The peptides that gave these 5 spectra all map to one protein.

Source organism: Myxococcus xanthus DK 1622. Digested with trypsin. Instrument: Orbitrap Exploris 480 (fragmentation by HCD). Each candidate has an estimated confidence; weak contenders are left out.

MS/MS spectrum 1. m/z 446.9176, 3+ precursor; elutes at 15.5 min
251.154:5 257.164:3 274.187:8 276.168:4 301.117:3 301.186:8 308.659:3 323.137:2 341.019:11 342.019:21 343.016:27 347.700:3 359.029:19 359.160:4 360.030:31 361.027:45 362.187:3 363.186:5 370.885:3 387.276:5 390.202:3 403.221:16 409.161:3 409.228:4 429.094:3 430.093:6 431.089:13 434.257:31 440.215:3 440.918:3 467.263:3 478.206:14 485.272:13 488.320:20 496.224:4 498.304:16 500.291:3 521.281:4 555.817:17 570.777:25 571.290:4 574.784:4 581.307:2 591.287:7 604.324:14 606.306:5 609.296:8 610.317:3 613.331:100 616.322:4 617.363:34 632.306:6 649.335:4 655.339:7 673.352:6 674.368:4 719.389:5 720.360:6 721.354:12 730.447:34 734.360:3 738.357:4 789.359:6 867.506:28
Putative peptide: IN[Deamidated]DKHIETIVR
Match probability: 0.99
Alternatives: none found
Marked peaks:
y2-17 257.164
y2 274.187
y3 387.276
y7(2+) 434.257
prec-18(3+) 440.918
y4 488.320
y8(2+) 498.304
y9(2+) 555.817
a5 581.307
b5-18 591.287
y10-18(2+) 604.324
b5 609.296
y10(2+) 613.331
y5 617.363
y6 730.447
y7 867.506

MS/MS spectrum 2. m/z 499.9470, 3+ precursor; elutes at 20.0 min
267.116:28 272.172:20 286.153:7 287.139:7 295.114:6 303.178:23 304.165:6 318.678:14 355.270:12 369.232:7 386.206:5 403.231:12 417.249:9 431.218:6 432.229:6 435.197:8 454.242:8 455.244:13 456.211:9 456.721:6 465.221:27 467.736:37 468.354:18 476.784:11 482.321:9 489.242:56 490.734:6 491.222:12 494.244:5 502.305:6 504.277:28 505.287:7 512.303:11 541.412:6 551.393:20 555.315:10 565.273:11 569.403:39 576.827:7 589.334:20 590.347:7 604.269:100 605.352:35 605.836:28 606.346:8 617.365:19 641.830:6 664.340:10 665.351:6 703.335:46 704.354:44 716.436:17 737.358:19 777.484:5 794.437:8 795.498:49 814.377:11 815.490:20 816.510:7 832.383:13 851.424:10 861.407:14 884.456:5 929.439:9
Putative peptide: KLIITPEVN[Deamidated]GEQR
Match probability: 0.99
Alternatives: none found
Marked peaks:
y2-17 286.153
y2 303.178
b3 355.270
y8-18(2+) 456.211
y8(2+) 465.221
b4 468.354
y4 489.242
b5-18 551.393
b5 569.403
b11-18(2+) 589.334
y5 604.269
y6 703.335
b7-18 777.484
b7 795.498
y7-18 814.377
y7 832.383
y8 929.439

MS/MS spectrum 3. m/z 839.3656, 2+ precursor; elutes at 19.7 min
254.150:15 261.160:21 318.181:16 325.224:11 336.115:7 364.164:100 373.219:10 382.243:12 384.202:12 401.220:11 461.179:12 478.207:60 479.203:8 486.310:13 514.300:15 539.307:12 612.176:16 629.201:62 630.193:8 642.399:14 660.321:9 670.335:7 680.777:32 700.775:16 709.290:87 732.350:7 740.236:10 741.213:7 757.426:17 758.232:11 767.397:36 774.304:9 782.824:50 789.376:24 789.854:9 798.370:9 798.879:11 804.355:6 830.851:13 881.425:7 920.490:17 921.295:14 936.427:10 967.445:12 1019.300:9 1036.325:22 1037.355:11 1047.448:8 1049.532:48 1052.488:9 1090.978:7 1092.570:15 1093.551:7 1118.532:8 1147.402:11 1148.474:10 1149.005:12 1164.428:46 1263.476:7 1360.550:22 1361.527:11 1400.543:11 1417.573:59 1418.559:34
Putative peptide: IFGPVKDYEC[Trioxidation]NC[Carbamidomethyl]GK
Match probability: 0.90
Alternatives: none found
Marked peaks:
internal GPV 254.150
b2 261.160
b3 318.181
internal PVK 325.224
y3 364.164
internal GPVK 382.243
internal FGPV 401.220
y4-17 461.179
y4 478.207
a5 486.310
b5 514.300
y5-17 612.176
y5 629.201
b6 642.399
y11(2+) 680.777
y12-17(2+) 700.775
y12(2+) 709.290
y6-18 740.236
y6-17 741.213
b7 757.426
y6 758.232
y13-17(2+) 774.304
y13(2+) 782.824
prec-17(2+) 830.851
b8 920.490
y7 921.295
y8-17 1019.300
y8 1036.325
b9 1049.532
y9-17 1147.402
y9 1164.428
y11 1360.550
y12-17 1400.543
y12 1417.573

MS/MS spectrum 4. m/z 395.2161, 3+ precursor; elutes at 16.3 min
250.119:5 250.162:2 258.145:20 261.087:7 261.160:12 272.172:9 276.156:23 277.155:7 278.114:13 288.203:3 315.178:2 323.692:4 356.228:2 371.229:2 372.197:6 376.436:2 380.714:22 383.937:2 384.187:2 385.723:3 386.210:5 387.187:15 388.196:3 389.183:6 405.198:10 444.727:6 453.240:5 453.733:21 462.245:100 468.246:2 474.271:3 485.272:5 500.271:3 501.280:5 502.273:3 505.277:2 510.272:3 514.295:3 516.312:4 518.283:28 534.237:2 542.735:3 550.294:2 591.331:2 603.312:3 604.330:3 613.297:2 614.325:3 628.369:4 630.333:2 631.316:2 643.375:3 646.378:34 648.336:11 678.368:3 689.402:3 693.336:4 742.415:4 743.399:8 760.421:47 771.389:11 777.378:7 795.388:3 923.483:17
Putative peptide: FIYNKLEEK
Match probability: 0.99
Alternatives: none found
Marked peaks:
internal YN-28 250.119
y2-18 258.145
b2 261.160
y2 276.156
internal IY 277.155
internal YN 278.114
y5-17(2+) 315.178
y5(2+) 323.692
internal NKL 356.228
internal KLE 371.229
y6-17(2+) 372.197
y6(2+) 380.714
y3-18 387.187
y3 405.198
y7-18(2+) 453.240
y7-17(2+) 453.733
y7(2+) 462.245
internal NKLE 485.272
y4-18 500.271
y4 518.283
y5-18 628.369
y5 646.378
y6-18 742.415
y6-17 743.399
y6 760.421
y7 923.483

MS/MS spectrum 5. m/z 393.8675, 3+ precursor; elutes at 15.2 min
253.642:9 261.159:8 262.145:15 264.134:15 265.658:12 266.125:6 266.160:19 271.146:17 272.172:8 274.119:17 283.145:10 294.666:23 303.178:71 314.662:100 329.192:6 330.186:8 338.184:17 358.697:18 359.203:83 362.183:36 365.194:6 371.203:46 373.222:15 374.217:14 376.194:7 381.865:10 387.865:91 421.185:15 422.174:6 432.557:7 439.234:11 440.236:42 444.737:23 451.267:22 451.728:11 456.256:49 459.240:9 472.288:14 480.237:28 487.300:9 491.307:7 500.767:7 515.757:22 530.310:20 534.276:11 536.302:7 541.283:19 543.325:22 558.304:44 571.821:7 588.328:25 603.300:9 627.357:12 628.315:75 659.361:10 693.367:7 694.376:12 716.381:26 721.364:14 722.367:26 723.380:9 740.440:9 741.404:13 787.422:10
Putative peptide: QYFISTHGAR
Match probability: 0.99
Alternatives: none found
Marked peaks:
internal FI 261.159
a2 264.134
internal HGA 266.125
y5(2+) 271.146
b2-18 274.119
y3 303.178
y6(2+) 314.662
y7(2+) 371.203
prec-18(3+) 387.865
b3-18 421.185
b3-17 422.174
y4 440.236
y8(2+) 444.737
b4-18 534.276
y5 541.283
y6 628.315
y7 741.404

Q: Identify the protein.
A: DNA-directed RNA polymerase subunit beta' (rpoC, Q1D7U2).

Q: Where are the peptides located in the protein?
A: IFGPVKDYECNCGK (61-74), FIYNKLEEK (381-389), QYFISTHGAR (762-771), KLIITPEVNGEQR (1160-1172), INDKHIETIVR (1239-1249).

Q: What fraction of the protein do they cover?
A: Coverage 4% (57/1403 residues).